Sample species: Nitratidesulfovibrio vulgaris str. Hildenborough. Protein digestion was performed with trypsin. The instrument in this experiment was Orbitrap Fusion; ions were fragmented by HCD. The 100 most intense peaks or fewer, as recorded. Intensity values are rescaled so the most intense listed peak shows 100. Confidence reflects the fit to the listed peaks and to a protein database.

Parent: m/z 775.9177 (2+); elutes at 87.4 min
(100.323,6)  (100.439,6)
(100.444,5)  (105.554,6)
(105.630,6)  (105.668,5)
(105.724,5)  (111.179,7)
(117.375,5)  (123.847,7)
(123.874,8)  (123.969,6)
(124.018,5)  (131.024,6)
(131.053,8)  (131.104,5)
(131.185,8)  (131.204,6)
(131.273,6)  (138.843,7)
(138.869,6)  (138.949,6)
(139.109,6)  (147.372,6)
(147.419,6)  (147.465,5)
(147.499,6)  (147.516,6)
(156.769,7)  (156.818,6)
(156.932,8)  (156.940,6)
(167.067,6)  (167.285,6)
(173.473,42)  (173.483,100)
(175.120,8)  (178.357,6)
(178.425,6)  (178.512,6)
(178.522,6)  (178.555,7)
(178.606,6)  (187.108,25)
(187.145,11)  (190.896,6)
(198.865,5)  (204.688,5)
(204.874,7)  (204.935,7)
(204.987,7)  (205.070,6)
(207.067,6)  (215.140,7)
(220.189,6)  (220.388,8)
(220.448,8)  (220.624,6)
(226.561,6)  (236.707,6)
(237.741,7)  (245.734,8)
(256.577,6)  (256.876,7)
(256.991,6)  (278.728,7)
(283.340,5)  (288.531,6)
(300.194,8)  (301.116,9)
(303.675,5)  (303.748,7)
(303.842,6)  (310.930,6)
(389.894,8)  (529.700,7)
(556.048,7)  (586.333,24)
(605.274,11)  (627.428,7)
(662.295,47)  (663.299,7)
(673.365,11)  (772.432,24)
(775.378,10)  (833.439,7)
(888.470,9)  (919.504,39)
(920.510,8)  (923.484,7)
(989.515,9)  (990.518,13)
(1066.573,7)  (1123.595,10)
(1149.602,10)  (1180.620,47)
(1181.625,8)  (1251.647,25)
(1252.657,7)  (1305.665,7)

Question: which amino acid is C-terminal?
Arginine, R.

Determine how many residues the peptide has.
Its length is 16 residues.

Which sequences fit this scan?
SVLAGGFFVSPSVAGR
Probability: 99%

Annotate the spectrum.
175.12 y1, 187.11 b2, 300.19 b3, 586.33 y6, 673.37 y7, 772.43 y8, 919.50 y9, 920.51 y9 13C, 1066.57 y10, 1123.60 y11, 1149.60 b12, 1180.62 y12, 1181.63 y12 13C, 1251.65 y13, 1252.66 y13 13C